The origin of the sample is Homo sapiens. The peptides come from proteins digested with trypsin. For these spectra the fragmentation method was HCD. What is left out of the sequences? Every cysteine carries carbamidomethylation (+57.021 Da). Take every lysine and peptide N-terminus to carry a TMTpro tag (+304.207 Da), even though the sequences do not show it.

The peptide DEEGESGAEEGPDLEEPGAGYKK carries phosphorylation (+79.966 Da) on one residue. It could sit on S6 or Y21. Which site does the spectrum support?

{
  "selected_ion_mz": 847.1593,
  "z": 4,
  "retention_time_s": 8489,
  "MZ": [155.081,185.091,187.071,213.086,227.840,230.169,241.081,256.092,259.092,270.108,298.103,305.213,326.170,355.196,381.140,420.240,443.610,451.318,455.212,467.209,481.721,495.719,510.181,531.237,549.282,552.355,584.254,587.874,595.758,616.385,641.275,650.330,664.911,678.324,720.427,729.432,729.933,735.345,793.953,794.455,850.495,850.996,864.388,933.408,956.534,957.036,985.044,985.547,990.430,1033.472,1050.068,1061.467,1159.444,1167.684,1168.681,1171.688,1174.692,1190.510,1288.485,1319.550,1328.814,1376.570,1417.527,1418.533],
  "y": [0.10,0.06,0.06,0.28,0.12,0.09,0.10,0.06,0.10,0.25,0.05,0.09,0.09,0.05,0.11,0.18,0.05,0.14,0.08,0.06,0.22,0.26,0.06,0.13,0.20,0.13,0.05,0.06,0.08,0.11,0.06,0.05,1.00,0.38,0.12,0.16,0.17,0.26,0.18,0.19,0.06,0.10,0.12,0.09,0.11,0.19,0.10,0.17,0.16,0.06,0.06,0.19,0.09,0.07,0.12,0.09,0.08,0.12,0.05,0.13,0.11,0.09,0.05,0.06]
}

Putting the modification on S6 matches y7^2+ at 664.911, y8^2+ at 729.432 and y9^2+ at 793.953; putting it on Y21 does not. Localized to S6: DEEGES[+79.9663]GAEEGPDLEEPGAGYKK.

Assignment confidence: confident
Peaks accounted for:
155.081: int GP
185.091: int PD-CO
187.071: int EG
213.086: int PD
241.081: int EE-H2O
259.092: int EE
270.108: int GPD
305.213: intact tag
326.170: int PDL
420.240: b1
443.610: y7^3+
451.318: y1
455.212: int PDLE
549.282: b2
552.355: y4^2+
584.254: int PDLEE
587.874: y5^2+
616.385: y6^2+
650.330: a3
664.911: y7^2+
678.324: b3
720.427: y8-H2O^2+
729.432: y8^2+
729.933: y8^2+ M+1
735.345: b4
793.953: y9^2+
794.455: y9^2+ M+1
850.495: y10^2+
850.996: y10^2+ M+1
864.388: b5
933.408: b6-H3PO4
956.534: y12^2+
957.036: y12^2+ M+1
985.044: y13^2+
985.547: y13^2+ M+1
990.430: b7-H3PO4
1061.467: b8-H3PO4
1159.444: b8
1190.510: b9-H3PO4
1288.485: b9
1319.550: b10-H3PO4
1328.814: y7
1376.570: b11-H3PO4
1417.527: b10
1418.533: b10 M+1